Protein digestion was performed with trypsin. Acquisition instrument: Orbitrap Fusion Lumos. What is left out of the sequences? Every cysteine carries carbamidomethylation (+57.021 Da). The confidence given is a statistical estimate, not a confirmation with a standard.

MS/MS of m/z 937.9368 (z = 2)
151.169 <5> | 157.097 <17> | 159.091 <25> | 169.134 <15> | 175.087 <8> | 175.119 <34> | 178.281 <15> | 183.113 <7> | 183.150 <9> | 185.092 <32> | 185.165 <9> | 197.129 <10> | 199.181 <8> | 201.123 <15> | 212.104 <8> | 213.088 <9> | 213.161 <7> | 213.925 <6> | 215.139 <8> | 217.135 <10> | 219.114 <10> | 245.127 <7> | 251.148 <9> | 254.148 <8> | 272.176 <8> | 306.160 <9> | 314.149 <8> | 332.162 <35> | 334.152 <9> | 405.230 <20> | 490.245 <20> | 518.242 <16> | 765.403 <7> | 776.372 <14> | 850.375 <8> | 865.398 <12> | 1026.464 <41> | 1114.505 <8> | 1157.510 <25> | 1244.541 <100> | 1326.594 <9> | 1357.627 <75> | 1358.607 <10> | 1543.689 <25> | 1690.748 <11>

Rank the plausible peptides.
SPFWLSMSYQQDMVR
Chance of being right: 99%

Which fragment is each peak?
157.10 [a2]; 159.09 [imm(W)]; 175.12 [y1]; 183.11 [internal LS-H2O]; 185.09 [b2]; 201.12 [internal LS]; 217.14 [internal PF-CO]; 245.13 [internal PF]; 314.15 [b3-H2O]; 332.16 [b3]; 405.23 [y3]; 490.25 [a4]; 518.24 [b4]; 776.37 [y6]; 1026.46 [y8]; 1157.51 [y9]; 1244.54 [y10]; 1357.63 [y11]; 1543.69 [y12]; 1690.75 [y13]

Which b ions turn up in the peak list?
b2, b3 and b4.

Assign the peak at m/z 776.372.
The peak at m/z 776.372 belongs to y6, i.e. the last 6 residues (QQDMVR), charge 1+.

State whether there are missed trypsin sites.
Missed cleavages: none.